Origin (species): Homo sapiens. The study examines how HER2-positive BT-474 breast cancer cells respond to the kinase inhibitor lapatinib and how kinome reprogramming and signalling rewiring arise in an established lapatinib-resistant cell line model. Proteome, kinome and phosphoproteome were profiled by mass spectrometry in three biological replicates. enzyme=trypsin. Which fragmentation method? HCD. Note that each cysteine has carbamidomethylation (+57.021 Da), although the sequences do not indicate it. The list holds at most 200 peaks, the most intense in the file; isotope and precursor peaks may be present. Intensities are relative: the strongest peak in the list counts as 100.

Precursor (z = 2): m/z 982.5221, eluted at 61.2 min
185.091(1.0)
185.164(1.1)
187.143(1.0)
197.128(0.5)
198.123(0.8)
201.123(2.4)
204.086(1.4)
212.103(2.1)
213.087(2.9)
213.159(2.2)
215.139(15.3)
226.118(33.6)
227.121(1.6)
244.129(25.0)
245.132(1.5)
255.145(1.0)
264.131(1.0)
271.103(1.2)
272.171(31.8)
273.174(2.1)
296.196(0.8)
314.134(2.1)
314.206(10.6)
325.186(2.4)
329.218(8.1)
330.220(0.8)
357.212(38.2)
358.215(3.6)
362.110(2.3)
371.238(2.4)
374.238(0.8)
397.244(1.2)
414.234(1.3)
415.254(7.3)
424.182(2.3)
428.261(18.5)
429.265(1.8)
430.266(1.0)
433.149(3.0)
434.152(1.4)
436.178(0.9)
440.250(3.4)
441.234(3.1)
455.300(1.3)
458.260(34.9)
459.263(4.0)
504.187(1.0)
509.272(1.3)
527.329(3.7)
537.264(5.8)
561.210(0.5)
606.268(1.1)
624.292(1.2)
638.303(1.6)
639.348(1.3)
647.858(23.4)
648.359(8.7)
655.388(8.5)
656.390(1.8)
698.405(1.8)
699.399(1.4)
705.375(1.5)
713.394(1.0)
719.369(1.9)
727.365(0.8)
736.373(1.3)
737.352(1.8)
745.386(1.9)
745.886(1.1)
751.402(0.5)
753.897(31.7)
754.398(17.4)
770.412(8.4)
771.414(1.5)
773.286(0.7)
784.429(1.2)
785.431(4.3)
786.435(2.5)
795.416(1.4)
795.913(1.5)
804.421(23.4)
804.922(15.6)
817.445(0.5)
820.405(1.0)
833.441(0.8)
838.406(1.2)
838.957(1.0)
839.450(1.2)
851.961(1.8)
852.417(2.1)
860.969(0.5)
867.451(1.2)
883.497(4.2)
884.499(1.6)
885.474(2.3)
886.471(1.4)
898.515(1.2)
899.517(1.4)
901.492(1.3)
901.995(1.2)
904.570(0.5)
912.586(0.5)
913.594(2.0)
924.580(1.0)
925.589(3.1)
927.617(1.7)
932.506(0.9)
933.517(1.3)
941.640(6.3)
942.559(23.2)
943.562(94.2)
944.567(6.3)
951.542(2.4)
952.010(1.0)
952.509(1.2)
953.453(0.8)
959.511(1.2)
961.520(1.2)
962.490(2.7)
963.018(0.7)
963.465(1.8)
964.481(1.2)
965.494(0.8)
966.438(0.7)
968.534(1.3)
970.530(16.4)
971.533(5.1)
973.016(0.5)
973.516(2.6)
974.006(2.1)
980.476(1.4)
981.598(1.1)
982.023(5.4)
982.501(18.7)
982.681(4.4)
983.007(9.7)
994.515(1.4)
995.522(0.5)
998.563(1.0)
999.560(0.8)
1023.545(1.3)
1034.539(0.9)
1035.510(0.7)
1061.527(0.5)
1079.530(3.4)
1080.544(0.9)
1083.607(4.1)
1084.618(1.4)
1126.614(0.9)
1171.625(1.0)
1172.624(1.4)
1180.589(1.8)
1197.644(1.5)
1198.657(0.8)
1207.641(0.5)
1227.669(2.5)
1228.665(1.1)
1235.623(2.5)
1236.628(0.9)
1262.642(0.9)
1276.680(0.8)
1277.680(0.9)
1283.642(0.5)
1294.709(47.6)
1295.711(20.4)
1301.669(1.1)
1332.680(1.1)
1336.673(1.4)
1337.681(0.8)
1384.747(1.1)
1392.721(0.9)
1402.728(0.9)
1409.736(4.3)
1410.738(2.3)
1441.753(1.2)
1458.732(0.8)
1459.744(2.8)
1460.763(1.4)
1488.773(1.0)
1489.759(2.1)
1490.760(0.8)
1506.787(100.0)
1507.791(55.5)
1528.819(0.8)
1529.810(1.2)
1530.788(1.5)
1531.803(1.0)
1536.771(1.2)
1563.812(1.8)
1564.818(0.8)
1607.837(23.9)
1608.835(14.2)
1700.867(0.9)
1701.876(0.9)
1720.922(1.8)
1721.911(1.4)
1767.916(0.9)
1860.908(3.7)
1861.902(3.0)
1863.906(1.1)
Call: [Carbamyl]-TVITPDPNLSIDQVGVPR, probability 99%
Elemental formula: C85H142N24O29
Monoisotopic mass: 1963.0375 Da
Error: -4.0 ppm
Matched intensity: 69%
Cleavages seen: 14 of 17
Protein: DNA-directed RNA polymerase II subunit RPB1 (POLR2A, P24928)
Position in protein: 365-382
Species: Homo sapiens
Residues the ladder does not order: T1-V2, P7-N8, P17-R18
Marked peaks:
  185.091 int. PD-28
  185.164 int. VI-28
  187.143 int. IT-28
  197.128 int. VP
  201.123 int. LS
  212.103 int. PN
  213.087 int. PD
  213.159 int. VI
  215.139 int. IT
  226.118 b2-18
  227.121 b2-18+i
  244.129 b2
  245.132 b2+i
  255.145 y2-17
  272.171 y2
  273.174 y2+i
  296.196 int. VIT-18
  314.134 int. TPD
  314.206 int. VIT
  325.186 int. PNL
  329.218 a3
  330.220 a3+i
  357.212 b3
  358.215 b3+i
  371.238 y3
  424.182 int. PDPN
  428.261 y4
  429.265 y4+i
  430.266 a4
  440.250 b4-18
  458.260 b4
  459.263 b4+i
  527.329 y5
  537.264 int. PDPNL
  639.348 y12-17(2+)
  647.858 y12(2+)
  648.359 y12(2+)+i
  655.388 y6
  656.390 y6+i
  705.375 y13(2+)
  745.386 y14-17(2+)
  745.886 y14-17(2+)+i
  753.897 y14(2+)
  754.398 y14(2+)+i
  770.412 y7
  771.414 y7+i
  795.416 y15-18(2+)
  795.913 y15-17(2+)
  804.421 y15(2+)
  804.922 y15(2+)+i
  851.961 y16-18(2+)
  860.969 y16(2+)
  883.497 y8
  884.499 y8+i
  901.492 y17-18(2+)
  901.995 y17-18(2+)+i
  970.530 y9
  971.533 y9+i
  973.516 precursor-18(2+)
  974.006 precursor-17(2+)
  994.515 b9
  995.522 b9+i
  1083.607 y10
  1084.618 y10+i
  1277.680 y12-17
  1294.709 y12
  1295.711 y12+i
  1392.721 y13-17
  1409.736 y13
  1410.738 y13+i
  1488.773 y14-18
  1489.759 y14-17
  1490.760 y14-17+i
  1506.787 y14
  1507.791 y14+i
  1607.837 y15
  1608.835 y15+i
  1720.922 y16
  1721.911 y16+i